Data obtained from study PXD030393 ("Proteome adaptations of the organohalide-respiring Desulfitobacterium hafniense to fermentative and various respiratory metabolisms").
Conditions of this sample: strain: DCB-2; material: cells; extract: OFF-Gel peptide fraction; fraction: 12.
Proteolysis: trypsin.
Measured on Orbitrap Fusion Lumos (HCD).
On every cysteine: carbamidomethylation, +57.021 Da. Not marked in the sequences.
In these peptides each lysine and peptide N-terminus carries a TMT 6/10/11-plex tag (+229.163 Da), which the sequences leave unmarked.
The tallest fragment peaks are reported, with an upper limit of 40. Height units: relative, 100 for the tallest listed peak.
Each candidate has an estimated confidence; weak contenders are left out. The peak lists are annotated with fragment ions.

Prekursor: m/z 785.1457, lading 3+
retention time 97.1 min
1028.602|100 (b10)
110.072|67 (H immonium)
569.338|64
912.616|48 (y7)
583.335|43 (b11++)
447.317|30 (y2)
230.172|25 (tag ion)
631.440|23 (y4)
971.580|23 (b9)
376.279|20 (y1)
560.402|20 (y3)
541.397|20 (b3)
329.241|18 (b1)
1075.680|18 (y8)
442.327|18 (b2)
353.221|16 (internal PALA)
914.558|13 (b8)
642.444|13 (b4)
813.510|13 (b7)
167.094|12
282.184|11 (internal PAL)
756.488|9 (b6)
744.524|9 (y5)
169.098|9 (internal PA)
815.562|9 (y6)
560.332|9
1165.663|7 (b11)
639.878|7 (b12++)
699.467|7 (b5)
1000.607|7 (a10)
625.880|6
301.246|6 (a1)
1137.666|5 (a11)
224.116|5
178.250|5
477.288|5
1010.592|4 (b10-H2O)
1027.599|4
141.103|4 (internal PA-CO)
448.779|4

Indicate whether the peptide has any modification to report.
Modifications to report: none.

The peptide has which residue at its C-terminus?
Lysine (K).

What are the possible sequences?
VIVTGGGTGGHIYPALAIAK
Estimated confidence: very strong
Other candidates: -